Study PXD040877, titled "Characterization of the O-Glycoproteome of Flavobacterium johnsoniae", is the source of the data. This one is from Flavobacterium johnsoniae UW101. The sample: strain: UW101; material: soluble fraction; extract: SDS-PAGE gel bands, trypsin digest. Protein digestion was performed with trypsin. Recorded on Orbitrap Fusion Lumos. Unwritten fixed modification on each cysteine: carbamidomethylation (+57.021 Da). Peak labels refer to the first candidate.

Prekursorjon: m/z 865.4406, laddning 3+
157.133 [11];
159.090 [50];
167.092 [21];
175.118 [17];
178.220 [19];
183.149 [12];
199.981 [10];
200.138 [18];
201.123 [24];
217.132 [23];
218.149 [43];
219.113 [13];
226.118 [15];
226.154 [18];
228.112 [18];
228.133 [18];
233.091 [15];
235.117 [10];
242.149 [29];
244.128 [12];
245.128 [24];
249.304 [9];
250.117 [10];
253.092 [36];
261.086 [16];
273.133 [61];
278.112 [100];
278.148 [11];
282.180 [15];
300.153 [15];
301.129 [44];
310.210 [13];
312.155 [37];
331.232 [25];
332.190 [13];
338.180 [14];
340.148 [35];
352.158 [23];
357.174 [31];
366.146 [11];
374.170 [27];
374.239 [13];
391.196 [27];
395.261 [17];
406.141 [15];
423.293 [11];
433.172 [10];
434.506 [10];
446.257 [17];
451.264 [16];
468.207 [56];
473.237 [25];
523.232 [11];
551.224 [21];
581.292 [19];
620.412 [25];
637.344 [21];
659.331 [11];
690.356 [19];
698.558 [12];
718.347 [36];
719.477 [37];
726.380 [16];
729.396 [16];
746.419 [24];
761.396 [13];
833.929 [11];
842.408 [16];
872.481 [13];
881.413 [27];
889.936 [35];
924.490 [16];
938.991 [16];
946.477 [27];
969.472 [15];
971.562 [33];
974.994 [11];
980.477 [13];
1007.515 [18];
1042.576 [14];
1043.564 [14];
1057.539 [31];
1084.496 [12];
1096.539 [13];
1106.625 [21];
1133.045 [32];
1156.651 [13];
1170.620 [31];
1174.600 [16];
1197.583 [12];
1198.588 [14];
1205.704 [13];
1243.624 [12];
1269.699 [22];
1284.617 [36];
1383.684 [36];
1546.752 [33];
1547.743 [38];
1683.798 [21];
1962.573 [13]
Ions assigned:
| m/z | ion |
|---|---|
| 218.149 | y2 +AK |
| 331.232 | y3 +L |
| 446.257 | y4 +D |
| 938.991 | y16^2 |
| 1007.515 | y17^2 +H |
| 340.148 | b3 +(-17.03)-QDI |
| 468.207 | b4 +Q |
| 581.292 | b5 +I |
| 718.347 | b6 +H |
| 881.413 | b7 +Y |
| 980.477 | b8 +V |
| 889.936 | b15^2 |
| 946.477 | b16^2 +L |
| 200.138 | y2-H2O |
| 201.123 | y2-NH3 |
| 312.155 | a3 |
| 690.356 | a6 |
| 300.153 | int ADL |
| 357.174 | int DIQ |
| 159.090 | W immonium |
Best candidate: (-17.03)-QDIQIHYVSLDRTPELWADLAK, almost certain, 99%
Modifications: cyclisation to pyroglutamate on the N-terminus | Precursor mass error: -6.8 ppm | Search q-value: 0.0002 | Source protein: Sulfite reductase (Ferredoxin) (Fjoh_1504, A5FJT6) | Species: Flavobacterium johnsoniae | Residues the ladder does not order: Q1-I3, S9-E15, W17-A18, A21-K22